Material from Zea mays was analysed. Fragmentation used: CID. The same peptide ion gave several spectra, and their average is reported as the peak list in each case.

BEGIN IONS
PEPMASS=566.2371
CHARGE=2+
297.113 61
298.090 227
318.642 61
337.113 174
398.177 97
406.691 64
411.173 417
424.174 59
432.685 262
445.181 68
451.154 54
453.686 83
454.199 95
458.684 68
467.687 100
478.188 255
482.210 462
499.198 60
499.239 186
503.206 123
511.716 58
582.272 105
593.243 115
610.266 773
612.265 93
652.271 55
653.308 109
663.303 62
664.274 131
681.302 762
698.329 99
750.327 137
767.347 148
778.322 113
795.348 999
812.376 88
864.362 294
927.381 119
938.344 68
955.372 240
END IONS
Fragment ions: b_2+ 298.090, y_3+ 337.113, b_7++ 398.177, b_3+ 411.173, y_4+ 451.154, b_8++ 478.188, b_4+ 482.210, a_5+ 582.272, b_5-NH3+ 593.243, b_5+ 610.266, a_6+ 653.308, b_6-NH3+ 664.274, b_6+ 681.302, a_7+ 767.347, b_7-NH3+ 778.322, b_7+ 795.348, a_8+ 927.381, b_8-NH3+ 938.344, b_8+ 955.372
Candidates, best first:
1) C[Carbamidomethyl]HLAQANC[Carbamidomethyl]SA: near certain
Modifications: carbamidomethylation on C1 and carbamidomethylation on C8; Theoretical neutral mass: 1130.4597 Da; Order taken from the database: C1-H2, S9-A10